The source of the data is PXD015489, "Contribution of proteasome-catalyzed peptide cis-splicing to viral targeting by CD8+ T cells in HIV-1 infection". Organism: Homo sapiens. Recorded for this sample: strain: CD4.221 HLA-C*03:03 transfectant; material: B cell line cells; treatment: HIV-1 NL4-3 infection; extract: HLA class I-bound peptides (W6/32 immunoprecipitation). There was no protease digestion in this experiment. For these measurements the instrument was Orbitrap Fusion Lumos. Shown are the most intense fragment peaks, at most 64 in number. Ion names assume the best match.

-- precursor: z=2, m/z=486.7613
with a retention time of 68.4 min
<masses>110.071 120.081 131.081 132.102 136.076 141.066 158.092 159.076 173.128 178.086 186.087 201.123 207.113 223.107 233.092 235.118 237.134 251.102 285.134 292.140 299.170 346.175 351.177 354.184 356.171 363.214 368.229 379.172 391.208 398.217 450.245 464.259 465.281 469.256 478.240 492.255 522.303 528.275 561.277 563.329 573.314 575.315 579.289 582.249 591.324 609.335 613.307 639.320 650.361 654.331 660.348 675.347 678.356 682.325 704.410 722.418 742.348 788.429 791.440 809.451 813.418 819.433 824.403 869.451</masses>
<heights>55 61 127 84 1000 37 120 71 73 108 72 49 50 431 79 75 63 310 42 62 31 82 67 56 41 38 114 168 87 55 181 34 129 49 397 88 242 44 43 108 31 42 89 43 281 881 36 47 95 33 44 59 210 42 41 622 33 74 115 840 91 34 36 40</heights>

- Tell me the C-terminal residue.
  L/I, leucine or isoleucine.

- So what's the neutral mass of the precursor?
  971.508 Da, where the mass equals 2 times (m/z − 1.00728).

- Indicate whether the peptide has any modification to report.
  No.

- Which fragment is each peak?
  132.102 (y1), 368.229 (y3), 465.281 (y4), 522.303 (y5), 609.335 (y6), 722.418 (y7), 809.451 (y8), 251.102 (b2), 742.348 (b7), 591.324 (y6-H2O), 704.410 (y7-H2O), 791.440 (y8-H2O), 233.092 (b2-H2O), 346.175 (b3-H2O), 223.107 (a2), 173.128 (internal SI-CO), 201.123 (internal SI), 235.118 (internal PH), 237.134 (internal HV), 292.140 (internal GPH), 379.172 (internal SGPH), 391.208 (internal GPHV), 110.071 (H immonium), 136.076 (Y immonium)

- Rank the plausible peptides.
  YSISGPHVL, probability 99%

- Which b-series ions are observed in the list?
  b2 and b7.

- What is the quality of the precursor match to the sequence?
  The m/z calculates to 486.7611, so the error is +0.4 ppm.